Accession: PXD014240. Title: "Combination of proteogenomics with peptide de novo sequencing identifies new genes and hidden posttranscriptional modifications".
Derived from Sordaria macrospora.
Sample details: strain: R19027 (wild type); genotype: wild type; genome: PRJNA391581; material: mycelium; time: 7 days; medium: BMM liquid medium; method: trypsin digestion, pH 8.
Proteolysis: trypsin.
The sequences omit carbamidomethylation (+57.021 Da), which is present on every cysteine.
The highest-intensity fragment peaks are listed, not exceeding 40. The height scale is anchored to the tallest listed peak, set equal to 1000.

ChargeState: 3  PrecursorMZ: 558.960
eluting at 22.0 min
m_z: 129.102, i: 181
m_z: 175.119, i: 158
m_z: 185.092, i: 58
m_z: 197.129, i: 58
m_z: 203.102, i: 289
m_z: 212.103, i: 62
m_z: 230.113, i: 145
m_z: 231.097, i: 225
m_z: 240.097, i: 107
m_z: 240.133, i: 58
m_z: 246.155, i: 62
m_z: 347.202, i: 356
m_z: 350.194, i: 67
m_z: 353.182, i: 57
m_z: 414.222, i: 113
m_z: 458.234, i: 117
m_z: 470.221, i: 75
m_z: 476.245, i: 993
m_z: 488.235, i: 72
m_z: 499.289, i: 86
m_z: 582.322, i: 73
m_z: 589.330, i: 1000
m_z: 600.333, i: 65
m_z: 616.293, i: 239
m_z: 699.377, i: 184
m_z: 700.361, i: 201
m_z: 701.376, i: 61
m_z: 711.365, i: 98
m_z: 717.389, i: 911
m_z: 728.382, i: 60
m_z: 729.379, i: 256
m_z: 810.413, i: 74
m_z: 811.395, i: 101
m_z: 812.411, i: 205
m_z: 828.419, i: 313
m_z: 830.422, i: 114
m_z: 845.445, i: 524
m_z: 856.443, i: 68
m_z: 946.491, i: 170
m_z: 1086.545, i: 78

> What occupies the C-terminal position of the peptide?
Residue: arginine (R).

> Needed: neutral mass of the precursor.
Take the m/z, subtract 1.00728, multiply what remains by 3, and you get 1673.858 Da.

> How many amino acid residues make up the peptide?
Its length is 14 residues.

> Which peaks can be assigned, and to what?
175.12 is y_1; 203.10 is a_2; 230.11 is y_4-NH3 2+; 231.10 is b_2; 246.16 is y_2; 347.20 is y_3; 350.19 is y_6-H2O 2+; 414.22 is y_7-H2O 2+; 458.23 is y_4-H2O; 470.22 is b_4-H2O; 476.25 is y_4; 488.24 is b_4; 499.29 is int. KEQL; 589.33 is y_5; 616.29 is b_5; 699.38 is y_6-H2O; 700.36 is y_6-NH3; 701.38 is a_6; 711.37 is b_6-H2O; 717.39 is y_6; 729.38 is b_6; 812.41 is b_7-H2O; 828.42 is y_7-NH3; 830.42 is b_7; 845.45 is y_7; 946.49 is y_8; 1086.55 is b_9

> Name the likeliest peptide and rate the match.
{"TEKEQLTQQIETAR": "very strong"}